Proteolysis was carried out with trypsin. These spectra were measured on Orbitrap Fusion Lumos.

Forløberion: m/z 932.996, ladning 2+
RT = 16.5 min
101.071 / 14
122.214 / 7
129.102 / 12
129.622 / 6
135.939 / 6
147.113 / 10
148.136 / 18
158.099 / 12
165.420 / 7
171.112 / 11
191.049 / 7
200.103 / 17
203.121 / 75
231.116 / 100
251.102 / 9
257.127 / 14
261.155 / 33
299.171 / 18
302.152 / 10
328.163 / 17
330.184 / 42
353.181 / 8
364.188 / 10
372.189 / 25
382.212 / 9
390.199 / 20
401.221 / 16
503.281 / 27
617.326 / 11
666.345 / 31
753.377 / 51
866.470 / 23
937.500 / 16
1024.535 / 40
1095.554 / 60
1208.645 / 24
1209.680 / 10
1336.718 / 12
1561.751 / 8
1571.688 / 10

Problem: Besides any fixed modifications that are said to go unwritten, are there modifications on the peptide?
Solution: No modification to report.

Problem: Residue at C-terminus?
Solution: Lysine [K].

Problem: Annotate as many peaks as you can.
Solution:
m/z 147.113: y1
m/z 261.155: y2
m/z 390.199: y3
m/z 503.281: y4
m/z 666.345: y5
m/z 753.377: y6
m/z 937.500: y8
m/z 1024.535: y9
m/z 1208.645: y11
m/z 1336.718: y12
m/z 231.116: b2
m/z 330.184: b3
m/z 401.221: b4
m/z 129.102: y1-H2O
m/z 372.189: y3-H2O
m/z 203.121: a2
m/z 171.112: internal VA
m/z 200.103: internal AQ
m/z 251.102: internal SY
m/z 299.171: internal VAQ
m/z 328.163: internal AQQ
m/z 364.188: internal LSY
m/z 101.071: imm Q

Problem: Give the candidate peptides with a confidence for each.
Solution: MVVAQQLASALSYLENK
Match confidence: confident, 99%
Other candidates: -

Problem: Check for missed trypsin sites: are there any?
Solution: Missed cleavages: none.

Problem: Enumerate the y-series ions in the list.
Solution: y1, y2, y3, y4, y5, y6, y8, y9, y11 and y12.

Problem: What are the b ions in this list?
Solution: b2, b3 and b4.